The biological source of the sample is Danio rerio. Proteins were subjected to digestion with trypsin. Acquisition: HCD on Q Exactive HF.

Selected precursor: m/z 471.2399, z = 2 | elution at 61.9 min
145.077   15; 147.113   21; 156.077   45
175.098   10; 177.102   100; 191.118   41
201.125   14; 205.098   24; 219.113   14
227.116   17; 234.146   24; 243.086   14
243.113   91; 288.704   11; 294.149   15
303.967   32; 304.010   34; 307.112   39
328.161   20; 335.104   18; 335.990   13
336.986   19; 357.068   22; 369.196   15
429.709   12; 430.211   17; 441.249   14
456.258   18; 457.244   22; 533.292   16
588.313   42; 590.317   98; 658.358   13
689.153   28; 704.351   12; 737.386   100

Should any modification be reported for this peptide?
No, there is none to report.

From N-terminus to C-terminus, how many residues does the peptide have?
9 residues in total.

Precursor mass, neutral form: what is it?
940.465 Da, obtained as 2 × (m/z − 1.00728).

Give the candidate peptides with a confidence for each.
{"GFFGGLESK": 0.98}

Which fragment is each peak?
147.113 (y1+), 177.102 (a2+), 205.098 (b2+), 234.146 (y2+), 369.196 (y7++), 533.292 (y5+), 590.317 (y6+), 737.386 (y7+)

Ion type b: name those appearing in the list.
b2.

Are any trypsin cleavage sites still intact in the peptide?
There are none.

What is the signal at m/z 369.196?
The ion at m/z 369.196 is y7++, corresponding to the last 7 residues (FGGLESK), charge 2+.

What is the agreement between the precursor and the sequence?
Referenced to the computed m/z of 471.2400, the error is -0.2 ppm.